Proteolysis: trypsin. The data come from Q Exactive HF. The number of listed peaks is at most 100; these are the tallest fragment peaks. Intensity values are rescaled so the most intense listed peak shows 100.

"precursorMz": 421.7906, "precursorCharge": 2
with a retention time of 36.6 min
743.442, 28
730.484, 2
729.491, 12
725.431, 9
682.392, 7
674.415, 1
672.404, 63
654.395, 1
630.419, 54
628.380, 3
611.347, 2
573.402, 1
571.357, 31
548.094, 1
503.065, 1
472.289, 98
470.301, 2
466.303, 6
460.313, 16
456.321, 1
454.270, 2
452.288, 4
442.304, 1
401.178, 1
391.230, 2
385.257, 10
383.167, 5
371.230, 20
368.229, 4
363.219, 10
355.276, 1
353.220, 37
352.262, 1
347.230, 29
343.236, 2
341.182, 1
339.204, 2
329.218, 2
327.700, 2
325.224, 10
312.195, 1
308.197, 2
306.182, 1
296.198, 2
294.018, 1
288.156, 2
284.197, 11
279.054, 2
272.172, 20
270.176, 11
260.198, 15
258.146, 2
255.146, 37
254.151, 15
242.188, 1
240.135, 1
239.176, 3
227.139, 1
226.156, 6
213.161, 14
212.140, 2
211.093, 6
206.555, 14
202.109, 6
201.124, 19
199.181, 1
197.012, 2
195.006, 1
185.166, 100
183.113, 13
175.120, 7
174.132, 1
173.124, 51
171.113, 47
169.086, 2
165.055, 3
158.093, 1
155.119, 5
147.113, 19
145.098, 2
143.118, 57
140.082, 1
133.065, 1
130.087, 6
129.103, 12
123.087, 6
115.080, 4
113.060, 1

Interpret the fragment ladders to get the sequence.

Charge 2+ and m/z 421.7906 put the neutral mass of the precursor at 841.567 Da.

Start at 19.018 (water plus a proton) and follow the y series from the C-terminus:
y1 147.113: +128.095 = K
y2 260.198: +113.085 = L/I
y3 347.230: +87.032 = S
y4 460.313: +113.083 = L/I
y5 573.402: +113.089 = L/I
y6 630.419: +57.017 = G
y7 729.491: +99.072 = V
The last y ion falls 113.08 short of MH+, which corresponds to L/I

The spectrum is assigned to LVGIISIK, calculated mass 841.564 Da. The mass differences alone cannot distinguish L from I.

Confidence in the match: near certain
Peak annotations:
y1-H2O: 129.103
y1-NH3: 130.087
y1: 147.113
a2: 185.166
b2: 213.161
a3: 242.188
y2: 260.198
internal-GII: 284.197
y3-H2O: 329.218
y3: 347.230
internal-GIIS: 371.230
y4-H2O: 442.304
y4: 460.313
y5: 573.402
y6: 630.419
y7: 729.491